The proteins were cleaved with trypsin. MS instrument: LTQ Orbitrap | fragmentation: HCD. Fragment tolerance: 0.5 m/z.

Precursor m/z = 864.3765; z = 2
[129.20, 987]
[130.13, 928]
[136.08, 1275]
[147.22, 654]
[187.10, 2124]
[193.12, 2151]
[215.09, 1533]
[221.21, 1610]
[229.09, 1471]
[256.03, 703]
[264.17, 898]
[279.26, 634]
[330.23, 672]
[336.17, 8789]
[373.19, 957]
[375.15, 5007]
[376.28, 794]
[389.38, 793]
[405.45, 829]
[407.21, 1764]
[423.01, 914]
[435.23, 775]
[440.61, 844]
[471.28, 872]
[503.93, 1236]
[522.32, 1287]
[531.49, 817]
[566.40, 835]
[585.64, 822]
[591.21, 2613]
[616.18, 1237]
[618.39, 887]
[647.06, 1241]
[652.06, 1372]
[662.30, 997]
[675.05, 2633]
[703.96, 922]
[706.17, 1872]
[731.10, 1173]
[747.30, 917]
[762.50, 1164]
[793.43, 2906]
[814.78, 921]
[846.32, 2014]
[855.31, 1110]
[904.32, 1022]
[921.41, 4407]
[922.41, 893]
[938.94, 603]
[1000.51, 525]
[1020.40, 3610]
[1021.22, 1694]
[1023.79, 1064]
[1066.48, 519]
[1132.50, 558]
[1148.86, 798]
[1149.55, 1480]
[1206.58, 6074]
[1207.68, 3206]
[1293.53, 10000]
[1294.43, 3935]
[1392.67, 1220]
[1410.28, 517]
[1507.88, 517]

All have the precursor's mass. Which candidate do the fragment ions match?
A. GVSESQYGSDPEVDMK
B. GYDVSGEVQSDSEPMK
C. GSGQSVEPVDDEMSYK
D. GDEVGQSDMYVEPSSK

B

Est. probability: 99%
Peak labels: y1-H2O (129.20), imm Y (136.08), y1 (147.22), a2 (193.12), b2 (221.21), b3 (336.17), y3 (375.15), y3 M+1 (376.28), a4 (407.21), b4 (435.23), b5 (522.32), y10-H2O^2 (566.40), y5 (591.21), y6 (706.17), y7 (793.43), prec-H2O^2 (855.31), y8-NH3 (904.32), y8 (921.41), y8 M+1 (922.41), y9 (1020.40), y9 M+1 (1021.22), y10-NH3 (1132.50), y10 (1149.55), y11 (1206.58), y11 M+1 (1207.68), y12 (1293.53), y12 M+1 (1294.43), y13 (1392.67), y14 (1507.88)